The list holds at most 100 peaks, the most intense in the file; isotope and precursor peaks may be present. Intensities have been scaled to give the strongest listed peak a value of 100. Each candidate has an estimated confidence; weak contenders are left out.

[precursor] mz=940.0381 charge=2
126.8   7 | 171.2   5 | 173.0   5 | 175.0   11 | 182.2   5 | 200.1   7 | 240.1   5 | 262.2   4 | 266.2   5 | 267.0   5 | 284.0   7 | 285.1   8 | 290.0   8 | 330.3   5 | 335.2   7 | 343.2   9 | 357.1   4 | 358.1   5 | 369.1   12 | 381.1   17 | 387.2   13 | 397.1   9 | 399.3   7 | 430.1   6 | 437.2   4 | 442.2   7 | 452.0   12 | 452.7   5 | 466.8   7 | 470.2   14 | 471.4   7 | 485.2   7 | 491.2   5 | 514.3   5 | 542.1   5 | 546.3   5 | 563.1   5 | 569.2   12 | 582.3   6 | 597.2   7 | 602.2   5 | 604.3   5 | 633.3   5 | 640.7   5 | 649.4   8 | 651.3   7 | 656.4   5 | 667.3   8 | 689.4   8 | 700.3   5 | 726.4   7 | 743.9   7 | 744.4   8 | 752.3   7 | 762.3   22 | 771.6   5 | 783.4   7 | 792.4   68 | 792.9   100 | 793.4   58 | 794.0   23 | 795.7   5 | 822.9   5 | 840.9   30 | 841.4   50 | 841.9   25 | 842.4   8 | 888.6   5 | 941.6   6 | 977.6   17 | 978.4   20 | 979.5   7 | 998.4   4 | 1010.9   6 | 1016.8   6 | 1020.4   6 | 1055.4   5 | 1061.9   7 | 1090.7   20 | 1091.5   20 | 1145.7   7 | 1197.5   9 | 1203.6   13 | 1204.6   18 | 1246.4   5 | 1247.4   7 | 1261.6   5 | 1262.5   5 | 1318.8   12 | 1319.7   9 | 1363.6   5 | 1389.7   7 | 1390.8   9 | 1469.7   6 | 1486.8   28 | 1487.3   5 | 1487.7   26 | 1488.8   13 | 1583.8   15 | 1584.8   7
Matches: {"VVPPPADILSQLFDVIR": "near certain, 99%"}
Molecular formula: C88H143N21O24 | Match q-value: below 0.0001 | Protein's organism: Trichodesmium erythraeum | Observed mass: 1878.062 Da | Residues the ladder does not order: S10-Q11, F13-D14, V15-I16
Labelled peaks: 171.2 is a2; 175.0 is y1; 369.1 is y3-H2O; 387.2 is y3; 485.2 is y4-NH3; 649.4 is y5; 743.9 is y13^2; 762.3 is y6; 792.9 is y14^2; 841.4 is y15^2; 977.6 is y8; 1090.7 is y9; 1203.6 is y10; 1318.8 is y11; 1319.7 is y11+i; 1389.7 is y12; 1469.7 is y13-NH3; 1486.8 is y13; 1583.8 is y14; 1584.8 is y14+i

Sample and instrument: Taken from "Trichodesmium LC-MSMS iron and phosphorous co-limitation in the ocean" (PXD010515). Organism of origin: Trichodesmium erythraeum IMS101. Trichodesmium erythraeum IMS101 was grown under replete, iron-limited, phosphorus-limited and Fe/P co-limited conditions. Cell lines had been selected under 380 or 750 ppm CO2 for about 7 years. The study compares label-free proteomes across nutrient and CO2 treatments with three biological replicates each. Proteins were digested with trypsin. Acquisition was done on Orbitrap Fusion. Fragment masses are of low resolution, good to about 0.5 m/z.